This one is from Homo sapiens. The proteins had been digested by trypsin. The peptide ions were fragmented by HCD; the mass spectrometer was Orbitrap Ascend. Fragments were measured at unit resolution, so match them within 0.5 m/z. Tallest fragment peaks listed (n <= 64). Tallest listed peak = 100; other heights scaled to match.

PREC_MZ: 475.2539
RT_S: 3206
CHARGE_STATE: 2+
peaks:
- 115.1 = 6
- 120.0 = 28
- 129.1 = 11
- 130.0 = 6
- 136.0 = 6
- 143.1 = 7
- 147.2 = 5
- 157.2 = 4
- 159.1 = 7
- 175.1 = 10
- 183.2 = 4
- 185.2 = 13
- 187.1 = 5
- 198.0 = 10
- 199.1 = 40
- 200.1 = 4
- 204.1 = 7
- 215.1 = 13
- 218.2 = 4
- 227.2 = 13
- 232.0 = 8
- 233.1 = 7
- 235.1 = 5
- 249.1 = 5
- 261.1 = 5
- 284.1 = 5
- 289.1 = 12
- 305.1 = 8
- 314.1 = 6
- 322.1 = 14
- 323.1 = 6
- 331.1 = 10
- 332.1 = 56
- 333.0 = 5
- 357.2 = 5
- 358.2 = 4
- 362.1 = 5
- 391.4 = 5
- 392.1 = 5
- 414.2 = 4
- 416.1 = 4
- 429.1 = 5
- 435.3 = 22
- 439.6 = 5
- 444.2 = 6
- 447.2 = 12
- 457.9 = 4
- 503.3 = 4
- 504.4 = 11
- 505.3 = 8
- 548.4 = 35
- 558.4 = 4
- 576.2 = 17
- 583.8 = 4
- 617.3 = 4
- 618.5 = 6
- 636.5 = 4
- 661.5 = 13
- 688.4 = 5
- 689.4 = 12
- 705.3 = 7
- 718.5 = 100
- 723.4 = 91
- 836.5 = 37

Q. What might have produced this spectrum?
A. ILFEDFR[+10.0083]
How sure: 99%

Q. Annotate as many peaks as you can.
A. imm F at 120.0; y1+ at 185.2; a2+ at 199.1; b2+ at 227.2; y4++ at 289.1; y2-H2O+ at 314.1; y2+ at 332.1; y3+ at 447.2; b4+ at 503.3; y4+ at 576.2; b5+ at 618.5; y5-H2O+ at 705.3; y5+ at 723.4; y6+ at 836.5